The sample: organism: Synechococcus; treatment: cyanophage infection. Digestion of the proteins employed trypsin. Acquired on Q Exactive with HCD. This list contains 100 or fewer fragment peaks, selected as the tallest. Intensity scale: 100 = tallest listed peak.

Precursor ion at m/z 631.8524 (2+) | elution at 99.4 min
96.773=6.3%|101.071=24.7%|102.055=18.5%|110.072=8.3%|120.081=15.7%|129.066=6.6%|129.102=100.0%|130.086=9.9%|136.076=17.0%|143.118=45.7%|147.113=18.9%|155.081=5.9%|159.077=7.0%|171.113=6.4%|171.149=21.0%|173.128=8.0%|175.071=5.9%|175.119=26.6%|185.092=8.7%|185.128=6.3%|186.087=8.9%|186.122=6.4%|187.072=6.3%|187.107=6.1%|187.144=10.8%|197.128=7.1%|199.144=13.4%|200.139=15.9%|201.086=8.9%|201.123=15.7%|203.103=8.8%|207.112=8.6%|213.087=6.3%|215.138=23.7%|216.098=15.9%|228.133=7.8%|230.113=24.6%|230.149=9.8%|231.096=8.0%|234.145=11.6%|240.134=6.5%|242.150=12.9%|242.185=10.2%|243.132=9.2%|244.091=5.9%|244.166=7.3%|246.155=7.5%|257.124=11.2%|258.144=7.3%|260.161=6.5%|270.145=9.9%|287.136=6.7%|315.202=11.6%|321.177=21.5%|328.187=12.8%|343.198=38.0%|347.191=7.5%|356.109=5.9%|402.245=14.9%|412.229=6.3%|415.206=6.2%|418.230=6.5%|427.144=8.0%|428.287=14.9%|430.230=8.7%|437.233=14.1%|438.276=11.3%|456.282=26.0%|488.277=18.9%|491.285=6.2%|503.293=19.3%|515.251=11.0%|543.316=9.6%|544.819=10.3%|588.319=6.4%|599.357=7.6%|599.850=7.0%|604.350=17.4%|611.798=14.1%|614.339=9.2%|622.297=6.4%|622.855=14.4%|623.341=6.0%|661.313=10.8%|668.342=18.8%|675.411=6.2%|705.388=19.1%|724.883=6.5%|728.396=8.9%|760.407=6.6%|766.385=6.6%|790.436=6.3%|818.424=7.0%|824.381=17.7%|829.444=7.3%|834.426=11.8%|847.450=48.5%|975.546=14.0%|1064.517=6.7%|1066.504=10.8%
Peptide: SSLKGDLAGISSK - firm, 99%
Modified residues: none | Elemental formula: C53H95N15O20 | Precursor mass error: +2.0 ppm | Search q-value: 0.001
Fragment ions: 147.11 = y1+; 234.15 = y2+; 321.18 = y3+; 491.29 = y5+; 675.41 = y7+; 790.44 = y8+; 847.45 = y9+; 975.55 = y10+; 488.28 = y10++; 544.82 = y11++; 175.07 = b2+; 829.44 = b9+; 129.10 = y1-H2O+; 130.09 = y1-NH3+; 270.15 = b3-H2O+; 260.16 = a3+; 623.34 = parent-NH3++